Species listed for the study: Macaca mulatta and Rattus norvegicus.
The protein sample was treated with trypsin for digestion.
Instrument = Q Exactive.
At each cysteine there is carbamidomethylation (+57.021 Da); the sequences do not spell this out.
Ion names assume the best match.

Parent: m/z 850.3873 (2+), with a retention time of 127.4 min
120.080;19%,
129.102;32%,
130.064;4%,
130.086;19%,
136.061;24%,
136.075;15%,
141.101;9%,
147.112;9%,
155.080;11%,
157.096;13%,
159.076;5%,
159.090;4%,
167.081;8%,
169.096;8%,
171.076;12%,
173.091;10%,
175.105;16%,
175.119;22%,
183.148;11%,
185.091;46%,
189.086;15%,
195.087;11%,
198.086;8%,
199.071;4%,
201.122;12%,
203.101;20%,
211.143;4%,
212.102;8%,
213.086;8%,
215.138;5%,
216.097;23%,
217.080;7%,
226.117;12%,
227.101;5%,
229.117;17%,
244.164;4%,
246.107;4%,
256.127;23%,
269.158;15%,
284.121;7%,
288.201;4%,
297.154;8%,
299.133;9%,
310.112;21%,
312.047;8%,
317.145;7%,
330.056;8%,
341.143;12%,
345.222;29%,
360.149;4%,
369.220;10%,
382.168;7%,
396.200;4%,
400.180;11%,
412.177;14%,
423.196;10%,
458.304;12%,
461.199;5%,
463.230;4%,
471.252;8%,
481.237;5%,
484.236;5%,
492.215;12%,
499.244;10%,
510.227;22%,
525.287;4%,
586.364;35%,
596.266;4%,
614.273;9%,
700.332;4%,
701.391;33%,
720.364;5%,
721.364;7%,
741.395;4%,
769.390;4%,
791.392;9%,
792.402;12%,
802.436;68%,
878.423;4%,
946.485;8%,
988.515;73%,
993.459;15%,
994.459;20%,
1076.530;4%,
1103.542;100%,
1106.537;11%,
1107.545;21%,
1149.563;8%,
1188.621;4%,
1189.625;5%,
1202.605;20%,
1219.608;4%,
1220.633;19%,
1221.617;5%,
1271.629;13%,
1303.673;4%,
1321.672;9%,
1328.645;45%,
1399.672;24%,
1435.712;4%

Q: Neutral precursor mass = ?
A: Subtract 1.00728 from the m/z and multiply the result by 2: 1698.760 Da.

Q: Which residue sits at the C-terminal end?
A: Arginine (R).

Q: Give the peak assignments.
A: 175.119 is y1; 288.201 is y2; 345.222 is y3; 458.304 is y4; 586.364 is y5; 701.391 is y6; 802.436 is y7; 988.515 is y8; 1103.542 is y9; 1202.605 is y10; 203.101 is b2; 1271.629 is y11-H3PO4; 1328.645 is y12-H3PO4; 185.091 is b2-H2O; 256.127 is b3-H2O; 400.180 is b5-H3PO4; 499.244 is b6-H3PO4; 614.273 is b7-H3PO4; 175.105 is a2; 155.080 is int(TA-H2O); 173.091 is int(TA); 189.086 is int(TD-CO); 199.071 is int(TD-H2O); 217.080 is int(TD); 159.090 is imm(W)

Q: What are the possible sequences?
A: TTAGS[Phospho]VDWTDQLGLR
Reliability: 99%
Competing matches: none found